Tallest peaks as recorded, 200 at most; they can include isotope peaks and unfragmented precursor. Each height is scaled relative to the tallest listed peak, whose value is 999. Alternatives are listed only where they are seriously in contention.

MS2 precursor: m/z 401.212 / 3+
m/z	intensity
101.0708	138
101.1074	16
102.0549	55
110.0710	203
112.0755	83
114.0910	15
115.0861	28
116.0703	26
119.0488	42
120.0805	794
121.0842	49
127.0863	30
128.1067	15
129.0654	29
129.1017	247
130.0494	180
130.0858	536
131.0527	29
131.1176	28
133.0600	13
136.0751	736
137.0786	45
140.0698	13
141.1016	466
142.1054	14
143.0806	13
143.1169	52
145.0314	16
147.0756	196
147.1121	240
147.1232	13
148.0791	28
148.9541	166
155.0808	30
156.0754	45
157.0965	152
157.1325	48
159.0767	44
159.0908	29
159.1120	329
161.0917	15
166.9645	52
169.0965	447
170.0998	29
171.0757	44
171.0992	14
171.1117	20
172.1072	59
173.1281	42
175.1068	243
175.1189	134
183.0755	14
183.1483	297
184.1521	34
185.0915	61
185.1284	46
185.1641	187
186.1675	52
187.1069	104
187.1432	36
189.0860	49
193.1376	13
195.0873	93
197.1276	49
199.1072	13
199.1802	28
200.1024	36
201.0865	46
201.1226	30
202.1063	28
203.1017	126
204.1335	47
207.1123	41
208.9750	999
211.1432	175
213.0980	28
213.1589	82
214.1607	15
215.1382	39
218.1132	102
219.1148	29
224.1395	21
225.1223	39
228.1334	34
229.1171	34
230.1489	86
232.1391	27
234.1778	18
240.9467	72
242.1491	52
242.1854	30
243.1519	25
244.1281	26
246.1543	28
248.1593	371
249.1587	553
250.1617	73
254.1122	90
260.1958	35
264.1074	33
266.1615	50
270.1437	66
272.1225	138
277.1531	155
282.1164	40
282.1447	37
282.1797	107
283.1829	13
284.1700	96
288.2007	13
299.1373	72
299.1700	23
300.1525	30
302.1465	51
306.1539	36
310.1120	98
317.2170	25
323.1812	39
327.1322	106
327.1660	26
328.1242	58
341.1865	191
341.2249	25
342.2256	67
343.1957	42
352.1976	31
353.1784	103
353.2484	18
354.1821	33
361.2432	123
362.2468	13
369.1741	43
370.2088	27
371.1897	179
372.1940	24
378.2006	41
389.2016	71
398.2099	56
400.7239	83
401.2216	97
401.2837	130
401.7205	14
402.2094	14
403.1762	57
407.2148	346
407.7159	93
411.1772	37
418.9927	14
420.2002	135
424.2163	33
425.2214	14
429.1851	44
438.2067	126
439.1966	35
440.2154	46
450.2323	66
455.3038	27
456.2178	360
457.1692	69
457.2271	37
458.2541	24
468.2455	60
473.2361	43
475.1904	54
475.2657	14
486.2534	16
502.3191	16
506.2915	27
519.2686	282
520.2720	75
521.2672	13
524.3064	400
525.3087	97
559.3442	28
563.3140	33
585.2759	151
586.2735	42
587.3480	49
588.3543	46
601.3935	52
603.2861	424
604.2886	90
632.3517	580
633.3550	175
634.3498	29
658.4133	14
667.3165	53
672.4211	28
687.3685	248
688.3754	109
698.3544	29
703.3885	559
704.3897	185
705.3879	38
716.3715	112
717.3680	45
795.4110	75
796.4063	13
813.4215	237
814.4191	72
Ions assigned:
mz,ion
147.1121,y(1) +K
284.1700,y(2) +H
171.0992,y(3)++ +G
456.2178,y(4) +N[Deamidated]
603.2861,y(5) +F
302.1465,y(5)++
716.3715,y(6) +L
813.4215,y(7) +P
407.2148,y(7)++
203.1017,b(2) +TT
389.2016,b(4) +SV
486.2534,b(5) +P
129.1017,y(1)-H2O
130.0858,y(1)-NH3
266.1615,y(2)-H2O
323.1812,y(3)-H2O
438.2067,y(4)-H2O
185.0915,b(2)-H2O
272.1225,b(3)-H2O
371.1897,b(4)-H2O
468.2455,b(5)-H2O
175.1068,a(2)
310.1120,N[Deamidated]GH internal
473.2361,PLFN[Deamidated] internal
667.3165,PLFN[Deamidated]GH internal
101.1074,K immonium
110.0710,H immonium
120.0805,F immonium
121.0842,F immonium isotope
372.1940,b(4)-H2O isotope
407.7159,y(7)++ isotope
604.2886,y(5) isotope
814.4191,y(7) isotope
Candidate peptides: {"TTSVPLFN[Deamidated]GHK": 0.99}
Chemical formula: C54H84N14O17
Matched intensity: 27%
Cleavages seen: 8 of 10
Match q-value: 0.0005
Measured neutral mass: 1200.614 Da
Order not shown by the fragments: S3-V4

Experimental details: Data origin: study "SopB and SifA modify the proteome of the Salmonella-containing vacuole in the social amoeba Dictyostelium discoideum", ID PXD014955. Organisms in this study: Dictyostelium discoideum and Salmonella enterica subsp. enterica serovar Typhimurium str. 14028S. Sample details: fraction: gel slice 6. Digestion of the proteins employed trypsin. Fragmentation: HCD; instrument: Q Exactive.